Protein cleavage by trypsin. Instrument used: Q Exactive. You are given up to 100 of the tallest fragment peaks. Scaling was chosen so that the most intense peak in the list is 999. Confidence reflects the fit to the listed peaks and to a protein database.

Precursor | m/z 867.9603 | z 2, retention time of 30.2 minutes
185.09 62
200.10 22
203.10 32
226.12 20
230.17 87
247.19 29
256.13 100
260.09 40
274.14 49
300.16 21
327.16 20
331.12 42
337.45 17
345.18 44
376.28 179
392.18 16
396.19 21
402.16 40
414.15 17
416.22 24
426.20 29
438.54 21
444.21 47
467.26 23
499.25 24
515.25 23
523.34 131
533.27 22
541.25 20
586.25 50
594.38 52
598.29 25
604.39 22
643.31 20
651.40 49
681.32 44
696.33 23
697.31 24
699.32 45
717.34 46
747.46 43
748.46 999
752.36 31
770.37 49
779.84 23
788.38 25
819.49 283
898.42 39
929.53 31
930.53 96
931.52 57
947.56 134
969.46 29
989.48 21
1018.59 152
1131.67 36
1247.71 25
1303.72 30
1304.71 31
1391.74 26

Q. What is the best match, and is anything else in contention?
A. TTAASGDLAQAPGAFK(+229.16)
Est. probability: 99%

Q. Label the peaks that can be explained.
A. [(185.09, "b2-H2O"), (200.10, "int AQ"), (203.10, "b2"), (226.12, "int APG"), (230.17, "whole tag"), (256.13, "b3-H2O"), (260.09, "int SGD"), (274.14, "b3"), (300.16, "int DLA"), (327.16, "b4-H2O"), (331.12, "int ASGD"), (345.18, "b4"), (376.28, "y1"), (523.34, "y2"), (586.25, "b7-H2O"), (594.38, "y3"), (651.40, "y4"), (699.32, "b8-H2O"), (717.34, "b8"), (748.46, "y5"), (770.37, "b9-H2O"), (788.38, "b9"), (819.49, "y6"), (898.42, "b10-H2O"), (930.53, "y7-NH3"), (947.56, "y7"), (969.46, "b11-H2O"), (1018.59, "y8"), (1131.67, "y9"), (1303.72, "y11")]

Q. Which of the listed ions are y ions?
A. y1, y2, y3, y4, y5, y6, y7, y8, y9 and y11.

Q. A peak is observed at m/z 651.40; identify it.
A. The peak at m/z 651.40 belongs to y4, i.e. the last 4 residues (GAFK), charge 1+.